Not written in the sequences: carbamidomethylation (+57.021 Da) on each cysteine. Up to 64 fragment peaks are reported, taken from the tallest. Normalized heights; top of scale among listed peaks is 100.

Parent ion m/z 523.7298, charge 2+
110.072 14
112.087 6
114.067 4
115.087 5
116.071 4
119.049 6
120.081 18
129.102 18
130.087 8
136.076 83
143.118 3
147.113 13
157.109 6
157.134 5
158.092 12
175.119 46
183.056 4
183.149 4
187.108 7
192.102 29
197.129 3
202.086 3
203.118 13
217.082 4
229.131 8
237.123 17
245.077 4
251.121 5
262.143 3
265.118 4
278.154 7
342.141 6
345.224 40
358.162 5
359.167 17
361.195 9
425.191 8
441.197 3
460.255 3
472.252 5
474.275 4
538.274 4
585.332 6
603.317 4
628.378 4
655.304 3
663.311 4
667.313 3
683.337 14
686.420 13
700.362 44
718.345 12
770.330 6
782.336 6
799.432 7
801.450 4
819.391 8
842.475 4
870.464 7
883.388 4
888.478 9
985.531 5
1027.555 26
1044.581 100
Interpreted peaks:
m/z 129.102: y1-H2O
m/z 130.087: y1-NH3
m/z 136.076: imm Y
m/z 147.113: y1
m/z 237.123: a2
m/z 265.118: b2
m/z 278.154: y2
m/z 358.162: int. DEL
m/z 425.191: y3
m/z 474.275: y4-CH4SO
m/z 538.274: y4
m/z 603.317: y5-CH4SO
m/z 667.313: y5
m/z 718.345: y6-CH4SO
m/z 782.336: y6
m/z 819.391: y7-CH4SO
m/z 883.388: y7
Best hit: YTDELM[+15.9949]MK
Match probability: 95%
Competing matches: nothing close
Molecular formula: C44H71N9O16S2 | Intensity explained: 27% | Cleavages seen: 7 of 7 | Taxon: Spodoptera frugiperda | Observed mass: 1045.445 Da | Stretches of unproven order: none

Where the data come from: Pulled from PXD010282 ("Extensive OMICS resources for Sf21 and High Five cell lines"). Species listed for the study: Spodoptera frugiperda and Trichoplusia ni. The sample: strain: Sf21; material: cells; extract: tryptic peptides, high pH reversed-phase prefractionated; method: MaxQuant Andromeda peak list, HCD FTMS. Enzyme: trypsin. Peaks come from MaxQuant's processed lists, in which most multiply charged fragments are given as 1+.